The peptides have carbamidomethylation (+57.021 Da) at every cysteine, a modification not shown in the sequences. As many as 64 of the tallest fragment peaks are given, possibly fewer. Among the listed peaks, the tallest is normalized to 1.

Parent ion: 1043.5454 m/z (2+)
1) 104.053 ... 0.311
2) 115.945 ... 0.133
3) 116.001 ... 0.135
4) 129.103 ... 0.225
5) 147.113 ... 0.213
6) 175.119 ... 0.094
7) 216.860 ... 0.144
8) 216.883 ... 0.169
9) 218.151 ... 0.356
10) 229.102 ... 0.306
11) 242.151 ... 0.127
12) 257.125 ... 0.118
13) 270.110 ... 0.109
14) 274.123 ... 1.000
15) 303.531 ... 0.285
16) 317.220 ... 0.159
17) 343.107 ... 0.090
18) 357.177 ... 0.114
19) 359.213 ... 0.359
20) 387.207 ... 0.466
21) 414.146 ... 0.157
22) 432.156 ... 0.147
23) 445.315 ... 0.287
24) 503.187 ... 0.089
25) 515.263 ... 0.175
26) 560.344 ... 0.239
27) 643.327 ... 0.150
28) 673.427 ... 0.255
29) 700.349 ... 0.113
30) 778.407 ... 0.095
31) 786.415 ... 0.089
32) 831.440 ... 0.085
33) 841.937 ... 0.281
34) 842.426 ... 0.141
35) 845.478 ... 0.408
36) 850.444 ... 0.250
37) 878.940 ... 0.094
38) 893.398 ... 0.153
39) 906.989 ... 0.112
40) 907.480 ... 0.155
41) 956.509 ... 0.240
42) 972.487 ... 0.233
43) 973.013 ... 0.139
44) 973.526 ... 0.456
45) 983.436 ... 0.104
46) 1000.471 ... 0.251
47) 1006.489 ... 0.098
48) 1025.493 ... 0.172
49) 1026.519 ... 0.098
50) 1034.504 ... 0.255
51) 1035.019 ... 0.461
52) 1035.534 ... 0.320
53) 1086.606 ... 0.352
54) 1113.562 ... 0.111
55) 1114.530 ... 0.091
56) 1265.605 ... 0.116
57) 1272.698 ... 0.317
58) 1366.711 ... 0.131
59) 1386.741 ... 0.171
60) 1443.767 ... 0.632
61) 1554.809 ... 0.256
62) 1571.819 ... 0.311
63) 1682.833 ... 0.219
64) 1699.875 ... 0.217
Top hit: AAMIQQGNWIQGDIDKVAK - almost certain
Theoretical neutral mass: 2085.0677 Da; Precursor mass error: +4.1 ppm; Intensity explained: 69%; Bonds covered: 15 of 18; Source protein: Extracellular solute-binding protein (KB449_26640, A0ABT6TP79); Residues: 285-303; Residues whose order the peaks leave open: A1-M3, G12-D13
Explained peaks:
m/z 104.05: Imm-M
m/z 129.10: y1-H2O
m/z 147.11: y1
m/z 218.15: y2
m/z 242.15: internal IQ
m/z 257.13: internal QQ
m/z 274.12: b3
m/z 317.22: y3
m/z 359.21: a4
m/z 387.21: b4
m/z 445.32: y4
m/z 515.26: b5
m/z 560.34: y5
m/z 643.33: b6
m/z 673.43: y6
m/z 700.35: b7
m/z 786.42: y14++
m/z 841.94: y15-NH3++
m/z 845.48: y8
m/z 850.44: y15++
m/z 906.99: y16++
m/z 956.51: y9-NH3
m/z 973.53: y9
m/z 983.44: b9-NH3
m/z 1000.47: b9
m/z 1035.02: prec-NH3++
m/z 1086.61: y10
m/z 1113.56: b10
m/z 1272.70: y11
m/z 1386.74: y12
m/z 1443.77: y13
m/z 1554.81: y14-NH3
m/z 1571.82: y14
m/z 1682.83: y15-NH3
m/z 1699.88: y15

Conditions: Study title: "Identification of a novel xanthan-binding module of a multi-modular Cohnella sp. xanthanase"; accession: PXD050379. Sampled organism(s): Cohnella sp. Recorded for this sample: strain: 56 VKM B-36720; genome: JAZDQE000000000; material: culture supernatant (secretome); extract: in-gel tryptic digest. Peptides were generated by digestion with trypsin. Note that the data were acquired on Q Exactive HF with HCD fragmentation.